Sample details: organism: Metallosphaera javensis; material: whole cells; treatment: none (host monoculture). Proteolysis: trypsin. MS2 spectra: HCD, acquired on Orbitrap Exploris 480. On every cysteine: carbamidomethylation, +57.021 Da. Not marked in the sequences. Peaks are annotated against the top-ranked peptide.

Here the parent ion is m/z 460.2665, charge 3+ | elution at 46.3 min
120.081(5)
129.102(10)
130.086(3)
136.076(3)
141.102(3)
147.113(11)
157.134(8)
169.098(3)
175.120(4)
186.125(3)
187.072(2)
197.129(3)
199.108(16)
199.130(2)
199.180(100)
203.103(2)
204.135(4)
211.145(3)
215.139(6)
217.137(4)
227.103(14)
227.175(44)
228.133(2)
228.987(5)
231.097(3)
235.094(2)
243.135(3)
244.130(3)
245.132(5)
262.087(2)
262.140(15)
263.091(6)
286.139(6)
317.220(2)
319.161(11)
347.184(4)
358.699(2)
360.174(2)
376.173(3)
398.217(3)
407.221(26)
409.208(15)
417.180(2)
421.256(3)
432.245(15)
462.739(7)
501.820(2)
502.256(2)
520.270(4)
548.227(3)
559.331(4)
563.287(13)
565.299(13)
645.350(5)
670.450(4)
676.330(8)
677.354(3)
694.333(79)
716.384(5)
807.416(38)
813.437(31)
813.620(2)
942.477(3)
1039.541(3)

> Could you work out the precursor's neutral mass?
Applying (m/z − 1.00728) × 3 yields 1377.778 Da.

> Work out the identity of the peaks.
| m/z | ion |
|---|---|
| 175.120 | y1 |
| 421.256 | y3 |
| 645.350 | y5 |
| 716.384 | y6 |
| 358.699 | y6^2 |
| 813.437 | y7 |
| 407.221 | y7^2 |
| 942.477 | y8 |
| 1039.541 | y9 |
| 520.270 | y9^2 |
| 347.184 | y9^3 |
| 227.175 | b2 |
| 398.217 | y7-18^2 |
| 462.739 | y8-18^2 |
| 199.180 | a2 |
| 120.081 | imm. F |

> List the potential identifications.
ILIPEPASHFVR (99%)